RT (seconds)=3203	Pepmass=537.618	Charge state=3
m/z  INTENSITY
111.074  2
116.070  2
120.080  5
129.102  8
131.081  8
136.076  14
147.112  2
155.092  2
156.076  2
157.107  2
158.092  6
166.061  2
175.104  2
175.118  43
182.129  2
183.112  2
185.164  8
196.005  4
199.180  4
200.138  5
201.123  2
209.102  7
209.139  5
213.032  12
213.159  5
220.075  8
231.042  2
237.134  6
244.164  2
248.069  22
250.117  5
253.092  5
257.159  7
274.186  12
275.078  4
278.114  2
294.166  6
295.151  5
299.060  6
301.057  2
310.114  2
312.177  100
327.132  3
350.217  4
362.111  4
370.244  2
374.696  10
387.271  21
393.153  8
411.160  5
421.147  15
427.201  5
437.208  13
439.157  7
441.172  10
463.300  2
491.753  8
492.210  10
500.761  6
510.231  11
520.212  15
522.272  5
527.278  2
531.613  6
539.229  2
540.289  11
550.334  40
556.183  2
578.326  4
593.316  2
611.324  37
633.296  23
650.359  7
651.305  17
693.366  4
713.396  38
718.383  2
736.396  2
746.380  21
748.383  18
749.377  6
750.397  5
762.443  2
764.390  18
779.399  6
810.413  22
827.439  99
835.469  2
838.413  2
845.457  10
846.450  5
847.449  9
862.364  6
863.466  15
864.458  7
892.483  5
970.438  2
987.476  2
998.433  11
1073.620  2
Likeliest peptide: EGDHVLLVHAIDHR
Confidence in the match: very high
Chemical formula: C70H111N23O21
Theoretical neutral mass: 1609.8325 Da
Backbone bonds with an ion: 10 of 13
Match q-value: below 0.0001
Protein: UspA domain-containing protein (MEDL_40570, A0A8S3TEA9)
Location: 36-49
Order not fixed by the main ion series: E1-H4
Assignments: 175.118 [y1]; 312.177 [y2]; 427.201 [y3]; 540.289 [y4]; 611.324 [y5]; 748.383 [y6]; 374.696 [y6++]; 847.449 [y7]; 1073.620 [y9]; 439.157 [b4]; 651.305 [b6]; 764.390 [b7]; 863.466 [b8]; 500.761 [b9++]; 157.107 [y1-H2O]; 158.092 [y1-NH3]; 294.166 [y2-H2O]; 295.151 [y2-NH3]; 522.272 [y4-H2O]; 593.316 [y5-H2O]; 578.326 [y10-NH3++]; 421.147 [b4-H2O]; 520.212 [b5-H2O]; 633.296 [b6-H2O]; 746.380 [b7-H2O]; 845.457 [b8-H2O]; 491.753 [b9-H2O++]; 527.278 [b10-H2O++]; 411.160 [a4]; 736.396 [a7]; 835.469 [a8]; 531.613 [parent-H2O+++]; 185.164 [int(VL-CO)]; 209.102 [int(HA)]; 209.139 [int(HV-CO)]; 213.159 [int(VL)]; 237.134 [int(HV)]; 253.092 [int(DH)]; 310.114 [int(GDH)]; 350.217 [int(HVL)]; 463.300 [int(HVLL)]
Probable co-eluting peptide: SC(cam)NYYIVR/2 at m/z 537.76, with 248.069 [b2]; 274.186 [y2]; 362.111 [b3]; 387.271 [y3]; 550.334 [y4]; 713.396 [y5]; 827.439 [y6]

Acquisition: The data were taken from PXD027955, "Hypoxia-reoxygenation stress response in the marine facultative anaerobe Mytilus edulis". Origin (species): Mytilus edulis. The protein sample was treated with trypsin for digestion. What were the spectra measured on? Q Exactive.